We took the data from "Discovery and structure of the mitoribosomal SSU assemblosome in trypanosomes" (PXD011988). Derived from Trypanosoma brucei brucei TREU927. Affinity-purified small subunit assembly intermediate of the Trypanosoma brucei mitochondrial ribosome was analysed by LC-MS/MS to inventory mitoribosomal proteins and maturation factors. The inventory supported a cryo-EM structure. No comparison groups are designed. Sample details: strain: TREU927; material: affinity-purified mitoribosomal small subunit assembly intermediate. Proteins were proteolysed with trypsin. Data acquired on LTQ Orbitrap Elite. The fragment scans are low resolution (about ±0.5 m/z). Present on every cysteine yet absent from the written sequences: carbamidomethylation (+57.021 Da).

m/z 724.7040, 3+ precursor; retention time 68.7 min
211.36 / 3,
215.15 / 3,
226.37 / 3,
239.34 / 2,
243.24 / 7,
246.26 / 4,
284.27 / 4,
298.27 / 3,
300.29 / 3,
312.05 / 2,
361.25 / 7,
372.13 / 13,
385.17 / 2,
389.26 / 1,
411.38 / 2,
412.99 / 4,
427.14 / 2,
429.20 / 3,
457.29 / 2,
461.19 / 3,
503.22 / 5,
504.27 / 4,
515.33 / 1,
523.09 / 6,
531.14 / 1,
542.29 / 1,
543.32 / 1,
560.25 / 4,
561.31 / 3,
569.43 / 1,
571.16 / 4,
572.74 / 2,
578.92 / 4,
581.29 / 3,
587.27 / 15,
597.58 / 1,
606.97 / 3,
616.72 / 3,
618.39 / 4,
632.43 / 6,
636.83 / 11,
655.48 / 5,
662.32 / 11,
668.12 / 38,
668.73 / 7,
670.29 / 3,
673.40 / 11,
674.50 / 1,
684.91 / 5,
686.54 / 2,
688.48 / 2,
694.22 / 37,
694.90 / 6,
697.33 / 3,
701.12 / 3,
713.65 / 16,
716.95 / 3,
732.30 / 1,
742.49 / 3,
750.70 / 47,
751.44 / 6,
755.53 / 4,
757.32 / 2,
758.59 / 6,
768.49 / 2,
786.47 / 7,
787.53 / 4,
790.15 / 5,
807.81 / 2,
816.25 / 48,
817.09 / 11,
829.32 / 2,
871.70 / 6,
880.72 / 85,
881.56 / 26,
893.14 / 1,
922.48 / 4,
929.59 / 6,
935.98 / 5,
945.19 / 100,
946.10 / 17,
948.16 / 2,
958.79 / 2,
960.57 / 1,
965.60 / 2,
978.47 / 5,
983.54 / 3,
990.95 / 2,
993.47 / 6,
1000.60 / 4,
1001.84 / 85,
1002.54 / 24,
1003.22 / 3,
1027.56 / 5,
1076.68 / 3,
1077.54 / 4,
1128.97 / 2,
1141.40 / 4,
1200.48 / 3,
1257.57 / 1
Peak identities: y16++ = 945.19, y15++ = 880.72, y17++ = 1001.84, y14++ = 816.25, y13++ = 750.70, y17+++ = 668.12, y12++ = 694.22, y10++ or y15+++ = 587.27, b6+ = 673.40, y11++ = 636.83, b7+ = 786.47, b7+ iso1 = 787.53, b3+ = 284.27, b9+ = 1000.60, y2+ = 246.26, b6+ iso1 = 674.50
Proposed peptides:
1. AVLEEMLDVQADLDRVEAR 0.99
Molecular formula: C91H154N26O33S; Backbone bonds with an ion: 9 of 18; Protein: Uncharacterized protein (Tb06.4M18.330, Q584U8); Residues: 218-236; Organism: Trypanosoma brucei; Observed mass: 2171.090 Da; Residues whose order the peaks leave open: A1-V2, Q10-E17, A18-R19